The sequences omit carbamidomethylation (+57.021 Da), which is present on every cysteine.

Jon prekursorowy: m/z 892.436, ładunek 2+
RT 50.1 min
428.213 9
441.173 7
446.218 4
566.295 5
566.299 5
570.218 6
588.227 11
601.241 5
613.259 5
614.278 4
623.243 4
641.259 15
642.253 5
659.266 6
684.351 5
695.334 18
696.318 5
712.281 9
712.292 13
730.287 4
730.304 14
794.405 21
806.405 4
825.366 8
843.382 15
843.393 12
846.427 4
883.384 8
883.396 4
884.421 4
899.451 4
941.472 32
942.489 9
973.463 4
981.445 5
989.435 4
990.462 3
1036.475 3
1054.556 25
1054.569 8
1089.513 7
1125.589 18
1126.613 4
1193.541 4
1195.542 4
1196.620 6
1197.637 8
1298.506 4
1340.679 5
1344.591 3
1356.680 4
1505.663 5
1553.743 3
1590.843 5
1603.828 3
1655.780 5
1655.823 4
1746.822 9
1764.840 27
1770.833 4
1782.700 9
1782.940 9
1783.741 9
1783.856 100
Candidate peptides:
- AGTGGDEAAIFVEDIYR (confident, 99%)
Modified residues: none | Formula: C78H118N20O28 | Explained intensity: 57% | Cleavages seen: 8 of 16 | Protein: Peptide chain release factor 1 (prfA, A0A3M7TDR1) | Location: 120-136 | Species: Chryseobacterium nematophagum
Ion assignments: 566.295 y4; 695.334 y5; 794.405 y6; 941.472 y7; 1054.556 y8; 1125.589 y9; 1196.620 y10; 1655.780 y15; 588.227 b7; 659.266 b8; 730.304 b9; 843.382 b10; 990.462 b11; 1089.513 b12; 441.173 b6-H2O; 570.218 b7-H2O; 641.259 b8-H2O; 712.292 b9-H2O; 825.366 b10-H2O; 1783.856 p

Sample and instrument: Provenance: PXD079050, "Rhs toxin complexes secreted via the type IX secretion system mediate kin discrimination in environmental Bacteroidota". Derived from Chryseobacterium nematophagum. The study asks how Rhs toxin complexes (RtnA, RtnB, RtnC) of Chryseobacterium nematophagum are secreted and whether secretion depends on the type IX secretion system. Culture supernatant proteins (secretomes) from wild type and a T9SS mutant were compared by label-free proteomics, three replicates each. The sample: material: culture supernatant (secreted proteins); time: overnight culture; extract: TCA precipitation. Protease: trypsin. Measurements were performed with timsTOF HT as the instrument.